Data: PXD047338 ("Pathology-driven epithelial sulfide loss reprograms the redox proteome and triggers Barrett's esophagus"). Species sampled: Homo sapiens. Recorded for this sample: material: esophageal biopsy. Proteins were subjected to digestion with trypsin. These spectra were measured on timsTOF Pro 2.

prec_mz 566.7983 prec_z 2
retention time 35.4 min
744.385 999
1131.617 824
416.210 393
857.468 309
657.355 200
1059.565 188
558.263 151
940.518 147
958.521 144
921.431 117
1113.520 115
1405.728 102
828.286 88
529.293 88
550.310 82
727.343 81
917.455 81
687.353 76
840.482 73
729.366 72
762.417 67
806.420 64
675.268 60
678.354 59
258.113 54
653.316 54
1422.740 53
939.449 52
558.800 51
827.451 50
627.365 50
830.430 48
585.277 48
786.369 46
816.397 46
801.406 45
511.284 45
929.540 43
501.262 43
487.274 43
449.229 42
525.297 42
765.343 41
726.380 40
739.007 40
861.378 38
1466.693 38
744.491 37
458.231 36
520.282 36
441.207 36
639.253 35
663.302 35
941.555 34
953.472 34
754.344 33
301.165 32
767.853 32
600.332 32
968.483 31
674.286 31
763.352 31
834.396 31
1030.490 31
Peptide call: SSTLSQLPGDK
Confidence: 99%
Molecular formula: C47H81N13O19
Calculated mass: 1131.5772 Da
Bond coverage: 6 of 10
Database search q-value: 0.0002
Protein: C-Jun-amino-terminal kinase-interacting protein 4 (SPAG9, O60271)
Location: 593-603
Protein's organism: Homo sapiens
Precursor neutral mass: 1131.582 Da
Residues the ladder does not order: P8-K11
Fragment assignments: 258.11 = b3-H2O | 416.21 = y4 | 458.23 = b5-H2O | 511.28 = y5-H2O | 529.29 = y5 | 657.36 = y6 | 726.38 = y7-H2O | 744.39 = y7 | 857.47 = y8 | 940.52 = y9-H2O | 958.52 = y9 | 968.48 = b10-H2O